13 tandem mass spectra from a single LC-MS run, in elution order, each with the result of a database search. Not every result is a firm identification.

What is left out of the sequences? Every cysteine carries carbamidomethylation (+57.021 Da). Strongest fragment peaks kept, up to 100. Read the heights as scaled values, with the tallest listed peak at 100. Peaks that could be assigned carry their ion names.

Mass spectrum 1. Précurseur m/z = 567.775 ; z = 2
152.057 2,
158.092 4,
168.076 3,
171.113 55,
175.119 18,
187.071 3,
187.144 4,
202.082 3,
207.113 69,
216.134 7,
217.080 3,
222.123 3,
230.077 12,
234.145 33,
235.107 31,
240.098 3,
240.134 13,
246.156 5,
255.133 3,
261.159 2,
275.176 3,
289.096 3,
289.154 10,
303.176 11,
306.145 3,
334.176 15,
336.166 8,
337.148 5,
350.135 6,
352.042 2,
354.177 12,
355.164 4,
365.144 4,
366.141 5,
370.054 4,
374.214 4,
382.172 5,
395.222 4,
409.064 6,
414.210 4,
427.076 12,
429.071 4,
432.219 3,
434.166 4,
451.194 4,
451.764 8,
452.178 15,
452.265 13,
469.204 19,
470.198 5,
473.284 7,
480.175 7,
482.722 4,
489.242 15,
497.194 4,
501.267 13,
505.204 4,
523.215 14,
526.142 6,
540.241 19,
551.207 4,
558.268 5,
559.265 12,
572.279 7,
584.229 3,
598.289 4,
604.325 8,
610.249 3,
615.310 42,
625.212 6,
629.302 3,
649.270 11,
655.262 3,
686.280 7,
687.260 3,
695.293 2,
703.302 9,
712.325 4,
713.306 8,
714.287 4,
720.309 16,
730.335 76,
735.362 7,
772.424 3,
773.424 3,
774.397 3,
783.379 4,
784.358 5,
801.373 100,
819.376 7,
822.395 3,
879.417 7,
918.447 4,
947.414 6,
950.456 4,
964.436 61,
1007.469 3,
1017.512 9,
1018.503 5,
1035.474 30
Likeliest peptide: unknown

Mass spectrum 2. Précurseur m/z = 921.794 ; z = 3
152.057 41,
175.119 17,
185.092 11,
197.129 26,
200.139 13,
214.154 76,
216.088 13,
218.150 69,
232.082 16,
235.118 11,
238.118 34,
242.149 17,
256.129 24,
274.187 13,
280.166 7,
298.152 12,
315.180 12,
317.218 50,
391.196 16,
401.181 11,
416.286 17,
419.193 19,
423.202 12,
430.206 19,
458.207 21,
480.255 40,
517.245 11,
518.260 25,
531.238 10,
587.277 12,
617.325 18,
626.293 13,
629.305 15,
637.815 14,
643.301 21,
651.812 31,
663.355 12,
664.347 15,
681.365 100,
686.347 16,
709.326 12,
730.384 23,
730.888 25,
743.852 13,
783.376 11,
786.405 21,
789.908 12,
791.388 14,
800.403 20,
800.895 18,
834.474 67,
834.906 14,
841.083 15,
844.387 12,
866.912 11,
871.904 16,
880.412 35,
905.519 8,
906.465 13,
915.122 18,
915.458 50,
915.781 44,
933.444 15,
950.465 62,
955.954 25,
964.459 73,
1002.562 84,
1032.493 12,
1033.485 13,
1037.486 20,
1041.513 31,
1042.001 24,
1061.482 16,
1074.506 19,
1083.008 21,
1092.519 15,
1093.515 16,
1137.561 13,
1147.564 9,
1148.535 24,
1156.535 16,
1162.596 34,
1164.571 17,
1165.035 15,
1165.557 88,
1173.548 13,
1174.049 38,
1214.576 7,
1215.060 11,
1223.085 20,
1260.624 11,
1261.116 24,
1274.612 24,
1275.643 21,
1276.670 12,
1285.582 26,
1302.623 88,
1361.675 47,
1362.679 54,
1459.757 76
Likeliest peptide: no reliable match
A peptide near this m/z would explain some peaks: QIPARDPGDSQHPSLCPAPGTYVVAK (3+, m/z 921.13): 218.15 = y2, 242.15 = b2, 317.22 = y3, 416.29 = y4, 681.37 = b6, 834.47 = y8, 950.47 = b9, 1002.56 = y10, 1162.60 = y11, 1165.56 = b11, 1302.62 = b12, 1459.76 = y14

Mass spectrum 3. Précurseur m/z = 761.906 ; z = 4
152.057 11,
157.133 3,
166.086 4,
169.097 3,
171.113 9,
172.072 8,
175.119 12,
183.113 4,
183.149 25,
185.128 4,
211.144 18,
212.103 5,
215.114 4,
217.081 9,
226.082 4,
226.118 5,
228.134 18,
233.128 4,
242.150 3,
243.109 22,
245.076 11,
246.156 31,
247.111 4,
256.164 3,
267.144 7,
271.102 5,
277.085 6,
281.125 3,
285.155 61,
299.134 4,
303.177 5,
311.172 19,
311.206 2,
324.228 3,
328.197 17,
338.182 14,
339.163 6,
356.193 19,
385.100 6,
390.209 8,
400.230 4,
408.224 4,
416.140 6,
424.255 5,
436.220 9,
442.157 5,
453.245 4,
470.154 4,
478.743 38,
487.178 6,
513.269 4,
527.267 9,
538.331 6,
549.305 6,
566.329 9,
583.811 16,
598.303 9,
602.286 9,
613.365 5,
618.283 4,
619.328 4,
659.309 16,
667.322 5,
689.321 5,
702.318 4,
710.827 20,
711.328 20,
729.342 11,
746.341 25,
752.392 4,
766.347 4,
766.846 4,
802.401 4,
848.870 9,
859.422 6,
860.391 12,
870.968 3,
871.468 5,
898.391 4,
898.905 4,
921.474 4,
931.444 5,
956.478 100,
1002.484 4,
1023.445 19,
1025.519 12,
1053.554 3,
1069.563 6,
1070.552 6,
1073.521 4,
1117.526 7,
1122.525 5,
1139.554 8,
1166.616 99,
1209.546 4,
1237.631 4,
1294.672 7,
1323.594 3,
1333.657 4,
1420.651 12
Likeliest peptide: no reliable match

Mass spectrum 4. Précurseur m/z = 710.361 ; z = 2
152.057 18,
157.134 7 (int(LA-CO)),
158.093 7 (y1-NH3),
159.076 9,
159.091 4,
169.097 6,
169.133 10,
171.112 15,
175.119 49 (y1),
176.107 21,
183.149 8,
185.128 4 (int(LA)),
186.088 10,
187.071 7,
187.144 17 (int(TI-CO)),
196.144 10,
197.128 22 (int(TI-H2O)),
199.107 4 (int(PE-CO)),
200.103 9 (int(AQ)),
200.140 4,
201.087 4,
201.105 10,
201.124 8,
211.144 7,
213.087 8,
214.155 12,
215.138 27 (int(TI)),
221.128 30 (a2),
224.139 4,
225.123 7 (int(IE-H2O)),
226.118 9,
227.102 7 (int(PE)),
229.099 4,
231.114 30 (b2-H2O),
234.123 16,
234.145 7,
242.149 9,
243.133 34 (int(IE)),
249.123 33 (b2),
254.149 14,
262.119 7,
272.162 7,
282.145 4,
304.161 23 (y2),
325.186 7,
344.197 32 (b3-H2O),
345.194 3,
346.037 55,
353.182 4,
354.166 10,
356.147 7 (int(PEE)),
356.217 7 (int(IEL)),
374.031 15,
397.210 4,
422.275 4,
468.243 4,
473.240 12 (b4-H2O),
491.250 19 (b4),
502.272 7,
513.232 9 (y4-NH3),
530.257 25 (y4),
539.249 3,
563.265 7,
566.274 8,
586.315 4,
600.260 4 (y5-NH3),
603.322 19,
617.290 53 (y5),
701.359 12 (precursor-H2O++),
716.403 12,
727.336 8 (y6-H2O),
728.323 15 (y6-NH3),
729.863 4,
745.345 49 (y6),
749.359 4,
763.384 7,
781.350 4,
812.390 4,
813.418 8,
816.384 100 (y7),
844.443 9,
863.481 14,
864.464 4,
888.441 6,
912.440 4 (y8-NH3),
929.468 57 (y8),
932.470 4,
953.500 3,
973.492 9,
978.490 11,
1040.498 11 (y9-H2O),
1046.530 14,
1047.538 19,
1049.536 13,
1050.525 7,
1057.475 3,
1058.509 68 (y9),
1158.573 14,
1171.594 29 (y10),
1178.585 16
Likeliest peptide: FTIELAQSPEER
Est. probability: 99%

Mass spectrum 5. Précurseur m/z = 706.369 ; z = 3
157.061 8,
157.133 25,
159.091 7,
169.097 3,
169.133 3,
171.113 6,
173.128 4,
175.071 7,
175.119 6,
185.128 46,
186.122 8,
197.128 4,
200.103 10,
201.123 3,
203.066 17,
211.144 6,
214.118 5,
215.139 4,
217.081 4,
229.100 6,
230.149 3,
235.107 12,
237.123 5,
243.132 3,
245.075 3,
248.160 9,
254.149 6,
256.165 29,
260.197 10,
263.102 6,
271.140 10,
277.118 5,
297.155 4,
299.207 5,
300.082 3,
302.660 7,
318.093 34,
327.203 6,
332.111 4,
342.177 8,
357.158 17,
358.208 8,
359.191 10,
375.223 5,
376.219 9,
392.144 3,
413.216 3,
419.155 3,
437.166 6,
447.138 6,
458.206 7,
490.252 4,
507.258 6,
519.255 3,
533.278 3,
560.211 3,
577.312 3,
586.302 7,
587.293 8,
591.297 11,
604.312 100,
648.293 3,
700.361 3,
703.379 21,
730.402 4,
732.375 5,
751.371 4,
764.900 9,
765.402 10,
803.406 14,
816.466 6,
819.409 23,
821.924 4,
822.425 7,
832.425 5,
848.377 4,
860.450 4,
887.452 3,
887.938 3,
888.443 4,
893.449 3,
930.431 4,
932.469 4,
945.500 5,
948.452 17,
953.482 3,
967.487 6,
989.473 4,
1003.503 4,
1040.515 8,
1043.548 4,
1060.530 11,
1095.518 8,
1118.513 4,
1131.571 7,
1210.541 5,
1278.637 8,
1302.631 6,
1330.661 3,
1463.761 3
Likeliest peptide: no reliable match
A peptide near this m/z would explain some peaks: IAAAQAEGKFADEIVPMQTK (3+, m/z 706.70): 185.13 = b2, 248.16 = y2, 256.17 = b3, 327.20 = b4, 376.22 = y3, 507.26 = y4, 604.31 = y5, 703.38 = y6, 816.47 = y7, 1060.53 = y9, 1131.57 = y10, 1278.64 = y11, 1302.63 = b13, 1463.76 = y13

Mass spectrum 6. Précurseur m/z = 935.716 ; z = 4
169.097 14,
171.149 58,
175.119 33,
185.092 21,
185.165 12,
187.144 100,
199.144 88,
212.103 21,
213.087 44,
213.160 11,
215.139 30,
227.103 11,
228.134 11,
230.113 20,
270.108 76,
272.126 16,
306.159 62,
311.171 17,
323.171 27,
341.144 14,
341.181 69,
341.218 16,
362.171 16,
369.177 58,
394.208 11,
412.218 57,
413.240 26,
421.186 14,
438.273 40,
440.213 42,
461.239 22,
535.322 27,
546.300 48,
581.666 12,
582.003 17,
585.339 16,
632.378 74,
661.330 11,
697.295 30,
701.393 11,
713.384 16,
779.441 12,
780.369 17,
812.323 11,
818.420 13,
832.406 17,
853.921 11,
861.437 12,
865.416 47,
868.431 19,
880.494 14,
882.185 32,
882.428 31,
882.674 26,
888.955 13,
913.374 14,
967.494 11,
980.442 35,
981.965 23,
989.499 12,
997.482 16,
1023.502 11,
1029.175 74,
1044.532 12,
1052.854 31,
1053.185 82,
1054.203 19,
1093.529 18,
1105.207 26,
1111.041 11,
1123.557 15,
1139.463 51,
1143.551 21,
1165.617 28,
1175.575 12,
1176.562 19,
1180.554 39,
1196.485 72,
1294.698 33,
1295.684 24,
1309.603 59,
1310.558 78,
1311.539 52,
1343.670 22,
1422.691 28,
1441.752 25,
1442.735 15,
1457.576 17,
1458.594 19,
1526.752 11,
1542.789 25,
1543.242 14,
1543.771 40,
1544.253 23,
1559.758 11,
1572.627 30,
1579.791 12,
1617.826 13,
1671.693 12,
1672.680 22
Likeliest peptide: no confident match

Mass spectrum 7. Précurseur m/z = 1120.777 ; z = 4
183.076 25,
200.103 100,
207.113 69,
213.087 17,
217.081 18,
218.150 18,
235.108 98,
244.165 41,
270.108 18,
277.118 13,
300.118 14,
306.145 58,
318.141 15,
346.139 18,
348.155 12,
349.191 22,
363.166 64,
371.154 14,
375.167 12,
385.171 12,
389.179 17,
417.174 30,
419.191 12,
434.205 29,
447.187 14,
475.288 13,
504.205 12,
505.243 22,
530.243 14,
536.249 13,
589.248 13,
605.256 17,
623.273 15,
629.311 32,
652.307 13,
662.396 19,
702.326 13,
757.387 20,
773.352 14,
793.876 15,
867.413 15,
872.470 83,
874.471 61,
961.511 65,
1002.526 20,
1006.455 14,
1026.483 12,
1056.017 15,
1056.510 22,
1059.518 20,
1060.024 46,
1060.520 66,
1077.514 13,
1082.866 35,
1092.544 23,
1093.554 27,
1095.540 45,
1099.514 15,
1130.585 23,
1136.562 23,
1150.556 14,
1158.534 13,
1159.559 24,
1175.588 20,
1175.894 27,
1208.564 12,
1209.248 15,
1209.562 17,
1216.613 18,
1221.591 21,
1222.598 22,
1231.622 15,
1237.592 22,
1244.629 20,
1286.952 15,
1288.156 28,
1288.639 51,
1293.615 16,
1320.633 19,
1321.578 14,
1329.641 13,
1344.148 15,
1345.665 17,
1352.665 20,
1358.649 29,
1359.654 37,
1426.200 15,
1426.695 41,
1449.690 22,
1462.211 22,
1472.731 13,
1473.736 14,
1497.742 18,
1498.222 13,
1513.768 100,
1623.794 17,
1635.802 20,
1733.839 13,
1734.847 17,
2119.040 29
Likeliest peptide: no peptide assigned

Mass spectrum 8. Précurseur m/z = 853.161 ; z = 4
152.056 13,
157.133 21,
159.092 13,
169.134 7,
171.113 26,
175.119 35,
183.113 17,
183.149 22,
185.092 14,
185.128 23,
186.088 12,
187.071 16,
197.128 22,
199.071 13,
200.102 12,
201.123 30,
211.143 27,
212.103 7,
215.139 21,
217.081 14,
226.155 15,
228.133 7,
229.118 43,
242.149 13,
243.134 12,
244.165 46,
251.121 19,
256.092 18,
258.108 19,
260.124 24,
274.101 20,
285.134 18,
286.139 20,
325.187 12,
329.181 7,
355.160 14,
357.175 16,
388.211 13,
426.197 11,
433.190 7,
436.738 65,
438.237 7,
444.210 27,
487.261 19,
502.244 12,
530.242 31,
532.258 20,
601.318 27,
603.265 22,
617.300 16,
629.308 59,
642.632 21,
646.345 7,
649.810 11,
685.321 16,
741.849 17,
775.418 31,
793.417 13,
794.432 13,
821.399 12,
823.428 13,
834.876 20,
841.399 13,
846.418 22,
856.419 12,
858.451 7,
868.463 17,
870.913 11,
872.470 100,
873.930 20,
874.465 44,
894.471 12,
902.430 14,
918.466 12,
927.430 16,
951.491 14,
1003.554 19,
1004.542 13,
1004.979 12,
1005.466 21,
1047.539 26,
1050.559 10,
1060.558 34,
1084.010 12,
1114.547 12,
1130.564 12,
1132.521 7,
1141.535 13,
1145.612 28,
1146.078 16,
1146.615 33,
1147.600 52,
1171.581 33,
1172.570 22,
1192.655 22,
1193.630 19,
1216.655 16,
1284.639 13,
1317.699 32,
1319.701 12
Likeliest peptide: none found

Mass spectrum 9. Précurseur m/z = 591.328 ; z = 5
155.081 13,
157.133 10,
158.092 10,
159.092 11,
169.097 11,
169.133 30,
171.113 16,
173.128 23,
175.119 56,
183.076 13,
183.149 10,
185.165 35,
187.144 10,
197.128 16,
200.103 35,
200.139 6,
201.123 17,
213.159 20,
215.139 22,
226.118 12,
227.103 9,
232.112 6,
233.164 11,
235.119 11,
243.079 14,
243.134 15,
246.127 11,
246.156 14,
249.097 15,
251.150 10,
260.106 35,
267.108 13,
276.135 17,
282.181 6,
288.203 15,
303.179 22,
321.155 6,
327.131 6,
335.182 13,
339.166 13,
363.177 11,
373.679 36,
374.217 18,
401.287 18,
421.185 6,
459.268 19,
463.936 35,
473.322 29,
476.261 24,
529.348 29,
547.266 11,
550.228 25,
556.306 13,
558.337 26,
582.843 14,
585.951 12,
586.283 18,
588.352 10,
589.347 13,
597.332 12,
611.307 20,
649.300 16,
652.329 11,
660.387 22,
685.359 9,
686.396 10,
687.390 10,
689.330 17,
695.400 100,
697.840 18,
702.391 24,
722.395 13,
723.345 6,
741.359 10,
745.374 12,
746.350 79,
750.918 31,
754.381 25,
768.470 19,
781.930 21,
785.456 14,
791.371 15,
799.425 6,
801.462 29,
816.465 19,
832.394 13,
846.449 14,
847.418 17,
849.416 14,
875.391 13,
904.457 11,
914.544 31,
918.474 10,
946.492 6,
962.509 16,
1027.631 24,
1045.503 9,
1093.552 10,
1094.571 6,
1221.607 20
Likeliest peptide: no confident match
A peptide near this m/z would explain some peaks: VCLPHPEIFQVLEPGAHLLVNDGKIR (5+, m/z 591.13): 175.12 = y1, 260.11 = b2, 288.20 = y2, 473.32 = y4, 702.39 = y6, 801.46 = y7, 914.54 = y8, 1027.63 = y9, 1093.55 = b9, 1221.61 = b10

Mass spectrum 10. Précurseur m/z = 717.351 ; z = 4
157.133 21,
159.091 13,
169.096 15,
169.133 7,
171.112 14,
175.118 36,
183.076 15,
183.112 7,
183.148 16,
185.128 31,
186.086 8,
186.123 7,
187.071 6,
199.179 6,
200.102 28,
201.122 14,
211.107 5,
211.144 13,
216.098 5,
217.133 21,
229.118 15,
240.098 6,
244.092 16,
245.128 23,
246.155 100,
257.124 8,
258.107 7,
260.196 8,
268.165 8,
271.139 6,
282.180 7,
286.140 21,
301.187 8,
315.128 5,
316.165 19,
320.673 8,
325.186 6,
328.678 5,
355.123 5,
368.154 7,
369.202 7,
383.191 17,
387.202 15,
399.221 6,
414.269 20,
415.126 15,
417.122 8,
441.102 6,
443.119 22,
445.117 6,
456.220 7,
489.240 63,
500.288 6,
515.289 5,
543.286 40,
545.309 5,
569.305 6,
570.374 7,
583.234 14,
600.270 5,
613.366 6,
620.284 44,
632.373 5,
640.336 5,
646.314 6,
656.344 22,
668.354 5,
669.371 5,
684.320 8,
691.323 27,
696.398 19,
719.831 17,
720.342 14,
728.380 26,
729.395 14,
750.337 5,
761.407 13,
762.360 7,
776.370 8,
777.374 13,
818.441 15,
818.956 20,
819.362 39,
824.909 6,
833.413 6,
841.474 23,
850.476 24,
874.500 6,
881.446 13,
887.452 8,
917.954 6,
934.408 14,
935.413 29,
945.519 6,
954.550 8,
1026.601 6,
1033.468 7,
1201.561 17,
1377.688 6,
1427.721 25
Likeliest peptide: no reliable match

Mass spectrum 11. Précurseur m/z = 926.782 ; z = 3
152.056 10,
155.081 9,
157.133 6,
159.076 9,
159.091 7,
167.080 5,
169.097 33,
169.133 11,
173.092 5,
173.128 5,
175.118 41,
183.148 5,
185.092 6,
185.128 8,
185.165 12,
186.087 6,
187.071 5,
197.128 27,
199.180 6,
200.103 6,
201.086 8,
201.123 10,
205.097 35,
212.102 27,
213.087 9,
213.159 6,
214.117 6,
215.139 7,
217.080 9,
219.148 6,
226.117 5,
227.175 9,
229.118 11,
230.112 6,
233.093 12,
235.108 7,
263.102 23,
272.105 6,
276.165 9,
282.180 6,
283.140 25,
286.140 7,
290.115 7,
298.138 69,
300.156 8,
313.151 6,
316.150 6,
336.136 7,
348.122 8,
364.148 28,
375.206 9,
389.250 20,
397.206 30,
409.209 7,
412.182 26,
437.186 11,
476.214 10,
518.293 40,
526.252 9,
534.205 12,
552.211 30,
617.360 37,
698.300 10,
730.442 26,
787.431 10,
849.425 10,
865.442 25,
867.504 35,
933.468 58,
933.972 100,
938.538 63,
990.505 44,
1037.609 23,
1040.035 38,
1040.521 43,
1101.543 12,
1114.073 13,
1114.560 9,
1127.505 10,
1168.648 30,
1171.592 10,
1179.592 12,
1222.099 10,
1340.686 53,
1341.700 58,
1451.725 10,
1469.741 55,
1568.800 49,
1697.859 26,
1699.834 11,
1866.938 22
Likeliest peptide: not identified
A peptide near this m/z would explain some peaks: FGMTDFVNPAEVEGDMVAHLVELTR (3+, m/z 926.44): 175.12 = y1, 205.10 = b2, 276.17 = y2, 336.14 = b3, 389.25 = y3, 437.19 = b4, 518.29 = y4, 552.21 = b5, 617.36 = y5, 730.44 = y6, 867.50 = y7, 938.54 = y8, 1037.61 = y9, 1168.65 = y10, 1469.74 = y13, 1568.80 = y14, 1697.86 = y15

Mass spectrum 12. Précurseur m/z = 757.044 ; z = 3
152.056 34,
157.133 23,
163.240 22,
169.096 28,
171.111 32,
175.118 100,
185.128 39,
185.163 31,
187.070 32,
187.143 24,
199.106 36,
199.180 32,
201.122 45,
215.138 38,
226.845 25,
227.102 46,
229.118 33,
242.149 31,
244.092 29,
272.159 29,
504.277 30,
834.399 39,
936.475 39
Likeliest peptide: unidentified

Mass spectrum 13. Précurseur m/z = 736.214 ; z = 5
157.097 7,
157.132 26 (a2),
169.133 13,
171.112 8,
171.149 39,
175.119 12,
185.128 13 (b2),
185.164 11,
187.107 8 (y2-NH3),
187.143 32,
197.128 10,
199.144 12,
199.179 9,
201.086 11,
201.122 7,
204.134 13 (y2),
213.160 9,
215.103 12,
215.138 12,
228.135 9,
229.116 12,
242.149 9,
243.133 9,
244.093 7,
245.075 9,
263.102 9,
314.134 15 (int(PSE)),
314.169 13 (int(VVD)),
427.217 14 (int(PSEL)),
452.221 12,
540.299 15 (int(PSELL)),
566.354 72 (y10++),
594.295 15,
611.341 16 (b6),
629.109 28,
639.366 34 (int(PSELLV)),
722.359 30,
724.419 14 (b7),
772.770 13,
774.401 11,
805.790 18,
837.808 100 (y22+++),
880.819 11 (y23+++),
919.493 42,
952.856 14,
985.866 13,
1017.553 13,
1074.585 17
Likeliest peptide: LAPSELLVVDEPVFQQLRPLADDHRIPLTPLGK
Est. probability: 60%

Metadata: Species listed for the study: Alteromonas macleodii and Ruegeria pomeroyi DSS-3. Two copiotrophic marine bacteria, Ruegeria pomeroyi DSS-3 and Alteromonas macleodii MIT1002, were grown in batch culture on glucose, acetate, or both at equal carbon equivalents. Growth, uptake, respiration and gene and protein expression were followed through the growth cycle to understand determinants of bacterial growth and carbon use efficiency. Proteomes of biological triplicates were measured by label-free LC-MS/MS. Protein digestion was performed with trypsin. The measurements were made on Orbitrap Fusion.